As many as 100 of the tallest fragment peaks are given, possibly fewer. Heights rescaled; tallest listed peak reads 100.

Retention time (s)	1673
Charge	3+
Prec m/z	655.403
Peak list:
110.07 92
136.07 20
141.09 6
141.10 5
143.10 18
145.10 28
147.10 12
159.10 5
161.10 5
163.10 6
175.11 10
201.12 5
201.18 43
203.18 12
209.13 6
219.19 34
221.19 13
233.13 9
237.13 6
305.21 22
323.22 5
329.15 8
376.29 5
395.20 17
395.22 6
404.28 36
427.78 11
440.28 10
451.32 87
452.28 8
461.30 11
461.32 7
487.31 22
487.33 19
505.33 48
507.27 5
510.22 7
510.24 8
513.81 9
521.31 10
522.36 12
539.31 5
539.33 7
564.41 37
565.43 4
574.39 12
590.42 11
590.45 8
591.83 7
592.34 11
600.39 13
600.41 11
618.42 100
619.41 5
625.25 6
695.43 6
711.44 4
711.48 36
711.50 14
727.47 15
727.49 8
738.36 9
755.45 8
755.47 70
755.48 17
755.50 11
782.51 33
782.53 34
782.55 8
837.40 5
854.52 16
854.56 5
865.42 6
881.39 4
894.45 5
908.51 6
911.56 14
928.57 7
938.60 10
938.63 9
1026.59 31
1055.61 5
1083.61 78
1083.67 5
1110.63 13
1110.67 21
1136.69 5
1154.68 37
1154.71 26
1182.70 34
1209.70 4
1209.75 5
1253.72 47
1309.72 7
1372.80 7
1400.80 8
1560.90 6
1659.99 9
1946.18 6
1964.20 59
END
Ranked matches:
#1 (+304.21)-VTLHVGDGVAFLK(+304.21): 0.99
Modifications: an iTRAQ 8-plex tag on the N-terminus and an iTRAQ 8-plex tag on K13; Monoisotopic mass: 1963.1716 Da; Measured neutral mass: 1963.187 Da; Order not fixed by the main ion series: none
Marked peaks: y1 (451.32) | y2 (564.41) | y3 (711.48) | y4 (782.51) | y6 (938.60) | y8 (1110.63) | y9 (1209.70) | y12 (1560.90) | b1 (404.28) | b2 (505.33) | b3 (618.42) | b4 (755.47) | b5 (854.56) | b5^2 (427.78) | b6 (911.56) | b7 (1026.59) | b8 (1083.61) | b9 (1182.70) | b10 (1253.72) | b11 (1400.80) | y6-17^2 (461.30) | b2-18 (487.31) | b3-18 (600.41) | a1 (376.29) | a3 (590.42) | a11 (1372.80) | int(VGDG) (329.15)

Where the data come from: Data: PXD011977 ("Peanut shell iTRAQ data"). Organism: Arachis hypogaea. Recorded for this sample: run type: fraction series; material: shell; extract: high-pH reversed-phase peptide fraction; itraq channels: mixed treatment conditions. Cleavage enzyme: trypsin. The instrument used was TripleTOF 5600.